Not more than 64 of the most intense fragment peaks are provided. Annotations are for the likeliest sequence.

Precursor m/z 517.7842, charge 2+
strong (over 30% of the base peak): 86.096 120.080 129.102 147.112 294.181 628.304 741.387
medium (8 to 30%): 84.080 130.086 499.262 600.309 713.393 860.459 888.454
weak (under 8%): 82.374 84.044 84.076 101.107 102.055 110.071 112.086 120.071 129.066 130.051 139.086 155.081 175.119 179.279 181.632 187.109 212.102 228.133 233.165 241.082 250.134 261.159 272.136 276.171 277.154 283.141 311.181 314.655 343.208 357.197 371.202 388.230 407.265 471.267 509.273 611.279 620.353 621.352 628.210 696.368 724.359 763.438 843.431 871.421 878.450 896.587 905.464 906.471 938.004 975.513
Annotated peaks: 628.30 b5, 741.39 b6, 294.18 y2, 120.08 F immonium, 86.10 L/I immonium, 147.11 y1, 129.10 y1-H2O, 713.39 a6, 888.45 b7, 130.09 y1-NH3, 84.08 K-NH3 immonium, 860.46 a7, 499.26 b4, 600.31 a5, 509.27 precursor-NH3^2, 276.17 y2-H2O, 407.27 y3, 371.20 b3, 102.06 E immonium, 611.28 b5-NH3, 314.66 b5^2, 250.13 b4^2, 272.14 b2, 84.04 E-H2O immonium, 724.36 b6-NH3, 343.21 a3, 101.11 K immonium, 228.13 internal-VQ, 471.27 a4, 871.42 b7-NH3, 233.17 internal-IF-CO, 112.09 R-NH3 immonium, 763.44 y6, 261.16 internal-IF, 277.15 y2-NH3
Possible sequences:
1. RDVQEIFK - 0.99
Formula: C46H75N13O14
Monoisotopic mass: 1033.5556 Da
Precursor error: -1.7 ppm
Intensity explained: 90%
Cleavages seen: 6 of 7
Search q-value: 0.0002

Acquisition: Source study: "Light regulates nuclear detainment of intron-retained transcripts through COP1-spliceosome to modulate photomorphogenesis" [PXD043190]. Species of origin: Arabidopsis thaliana. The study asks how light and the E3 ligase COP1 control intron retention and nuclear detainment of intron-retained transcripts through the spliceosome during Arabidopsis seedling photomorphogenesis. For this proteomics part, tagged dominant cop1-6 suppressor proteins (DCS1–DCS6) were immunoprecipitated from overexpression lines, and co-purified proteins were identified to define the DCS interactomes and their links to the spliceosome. Sample details: genotype: DCS3 overexpression (HA tag); treatment: immunoprecipitation bait DCS3 (HA tag). Protease for the digest: trypsin. Spectra were recorded on Orbitrap Fusion using HCD fragmentation.